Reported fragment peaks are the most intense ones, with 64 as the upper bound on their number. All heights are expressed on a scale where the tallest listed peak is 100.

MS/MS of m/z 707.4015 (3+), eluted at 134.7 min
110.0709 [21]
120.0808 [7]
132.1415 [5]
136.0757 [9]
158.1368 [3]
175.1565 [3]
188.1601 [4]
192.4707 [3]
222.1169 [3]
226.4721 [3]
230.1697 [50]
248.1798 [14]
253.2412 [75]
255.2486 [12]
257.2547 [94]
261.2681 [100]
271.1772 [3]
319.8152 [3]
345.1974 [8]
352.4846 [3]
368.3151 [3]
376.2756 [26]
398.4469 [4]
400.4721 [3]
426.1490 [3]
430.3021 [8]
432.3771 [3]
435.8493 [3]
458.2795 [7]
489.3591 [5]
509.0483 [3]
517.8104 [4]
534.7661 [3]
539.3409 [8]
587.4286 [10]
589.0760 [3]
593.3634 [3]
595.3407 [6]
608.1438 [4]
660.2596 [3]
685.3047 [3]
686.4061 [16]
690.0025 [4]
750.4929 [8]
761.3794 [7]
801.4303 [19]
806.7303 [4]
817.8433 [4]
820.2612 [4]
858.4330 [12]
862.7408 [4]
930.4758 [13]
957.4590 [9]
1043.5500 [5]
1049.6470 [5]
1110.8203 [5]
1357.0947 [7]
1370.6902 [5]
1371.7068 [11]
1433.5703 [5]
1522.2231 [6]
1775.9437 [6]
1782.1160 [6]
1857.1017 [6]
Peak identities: y1 376.2756; y2 539.3409; y3 686.4061; y4 801.4303; y5 930.4758; y6 1043.5500; y9 1370.6902; b1 587.4286; b2 750.4929; imm(F) 120.0808; imm(Y) 136.0757; cleaved tag 230.1697
Plausible peptides:
1) [TMT6plex]-K[TMT6plex]YPETLEDFYK[TMT6plex] | 0.99
Modifications: a TMT 6/10/11-plex tag on the N-terminus, a TMT 6/10/11-plex tag on K1 and a TMT 6/10/11-plex tag on K11
Formula: C92[13C]12H157N16[15N]3O27
Explained intensity: 25%
Backbone bonds with an ion: 8 of 10
From protein: Telomerase protein component 1 (MGAL_10B058065, A0A8B6GUY8)
Protein positions: 561-571

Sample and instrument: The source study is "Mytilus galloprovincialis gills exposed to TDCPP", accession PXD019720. Origin (species): Mytilus galloprovincialis. Conditions of this sample: run type: fraction series; material: gills; mixed conditions: control, solvent control (acetone) and TDCPP 10 µg/L at 7 and 28 days; extract: high pH reversed-phase peptide fraction; fraction: fraction 5. Digestion enzyme: trypsin. The spectra were recorded on LTQ Orbitrap Elite.